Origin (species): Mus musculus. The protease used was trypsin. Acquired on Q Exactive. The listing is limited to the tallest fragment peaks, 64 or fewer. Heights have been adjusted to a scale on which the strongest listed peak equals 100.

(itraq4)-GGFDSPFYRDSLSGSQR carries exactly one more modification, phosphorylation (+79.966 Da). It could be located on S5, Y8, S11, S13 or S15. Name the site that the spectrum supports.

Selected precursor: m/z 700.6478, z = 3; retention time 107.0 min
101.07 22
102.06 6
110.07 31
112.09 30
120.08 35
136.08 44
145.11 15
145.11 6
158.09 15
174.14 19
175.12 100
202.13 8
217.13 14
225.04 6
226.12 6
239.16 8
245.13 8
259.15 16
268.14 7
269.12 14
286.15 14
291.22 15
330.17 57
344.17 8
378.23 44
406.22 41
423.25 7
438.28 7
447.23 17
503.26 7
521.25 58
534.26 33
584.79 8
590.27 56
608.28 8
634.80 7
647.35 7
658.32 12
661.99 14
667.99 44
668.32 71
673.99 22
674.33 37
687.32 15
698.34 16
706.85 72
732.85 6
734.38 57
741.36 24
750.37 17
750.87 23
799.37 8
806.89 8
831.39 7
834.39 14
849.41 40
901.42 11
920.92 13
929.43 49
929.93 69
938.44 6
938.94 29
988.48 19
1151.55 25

Take y10 2+ at 584.79, y11 2+ at 658.32 and y12 2+ at 706.85: this evidence fits S5 and not Y8. The assignment to S5 agrees with y12 2+ at 706.85, y7 at 734.38 and y8 at 849.41, while the assignment to S11 does not. y12 2+ at 706.85, y7 at 734.38 and y8 at 849.41 will fit S5 but will not fit S13. Site assignment: S5 ((itraq4)-GGFDS(ph)PFYRDSLSGSQR).

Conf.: 99%
Annotated peaks: y1 = 175.12, y4 = 447.23, y5 = 534.26, y6 = 647.35, y7 = 734.38, y8 = 849.41, y9 2+ = 503.26, y10 2+ = 584.79, y11 2+ = 658.32, y12 2+ = 706.85, b1 = 202.13, b2 = 259.15, b3 = 406.22, b4 = 521.25, y1-NH3 = 158.09, y2-NH3 = 286.15, y8-H2O = 831.39, y9-NH3 = 988.48, y10-NH3 = 1151.55, y12-NH3 2+ = 698.34, y13-H3PO4 2+ = 741.36, b5-H3PO4 = 590.27, b6-H3PO4 = 687.32, b7-H3PO4 = 834.39, b10-H3PO4 2+ = 634.80, a1 = 174.14, a3 = 378.23, prec-H3PO4 3+ = 667.99, PF-CO internal = 217.13, PF internal = 245.13, Imm-Q = 101.07, Imm-R-NH3 = 112.09, Imm-F = 120.08, Imm-Y = 136.08, tag ion = 145.11, prec-H3PO4 3+ isotope = 668.32